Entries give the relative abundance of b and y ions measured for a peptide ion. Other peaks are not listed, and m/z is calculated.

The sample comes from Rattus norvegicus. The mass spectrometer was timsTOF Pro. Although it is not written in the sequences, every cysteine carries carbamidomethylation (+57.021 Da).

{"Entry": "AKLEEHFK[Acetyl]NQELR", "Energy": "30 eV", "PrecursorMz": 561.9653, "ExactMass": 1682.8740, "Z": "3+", "mass": [288.203,417.246,513.274,545.304,557.294,621.815,659.347,686.336,698.846,708.367,742.878,806.926,829.453,976.521,1025.542,1113.580], "int": [22,27,29,22,16,42,30,37,14,23,100,25,17,17,9,25], "ion": ["y2","y3","b8++","y4","y8++","y9++","y5","y10++","b11++","b6","y11++","y12++","y6","y7","b8","y8"]}

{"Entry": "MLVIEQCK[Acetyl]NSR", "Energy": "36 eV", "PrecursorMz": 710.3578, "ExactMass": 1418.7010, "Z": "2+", "mass": [245.132,262.151,344.200,376.194,457.284,546.299,586.327,706.330,714.385,834.389,963.431,1076.515,1175.584], "int": [61,38,73,9,89,84,91,44,52,59,59,100,49], "ion": ["b2","y2","b3","y3","b4","y4","b5","y5","b6","y6","y7","y8","y9"]}

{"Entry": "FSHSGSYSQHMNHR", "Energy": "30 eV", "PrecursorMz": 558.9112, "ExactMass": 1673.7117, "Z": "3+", "mass": [235.108,347.664,426.221,557.261,559.736,608.767,625.256,652.283,694.320,720.813,750.807,822.379,853.348,909.411], "int": [79,86,60,27,82,59,50,57,53,54,100,58,21,17], "ion": ["b2","y5++","y3","y4","b10++","y10++","b11++","y11++","y5","y12++","b13++","y6","b8","y7"]}

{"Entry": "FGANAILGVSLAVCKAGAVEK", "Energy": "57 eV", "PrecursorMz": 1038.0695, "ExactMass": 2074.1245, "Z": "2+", "mass": [276.134,276.155,375.224,390.177,461.214,503.282,574.298,574.320,687.382,744.404,862.445,930.504,961.514,1114.625,1145.635,1232.667,1331.735,1388.757,1501.841], "int": [80,56,75,33,76,100,60,51,52,53,37,32,46,19,60,21,23,8,51], "ion": ["b3","y2","y3","b4","b5","y5","b6","y6","b7","b8","y8","b10","y9","b12","y11","y12","y13","y14","y15"]}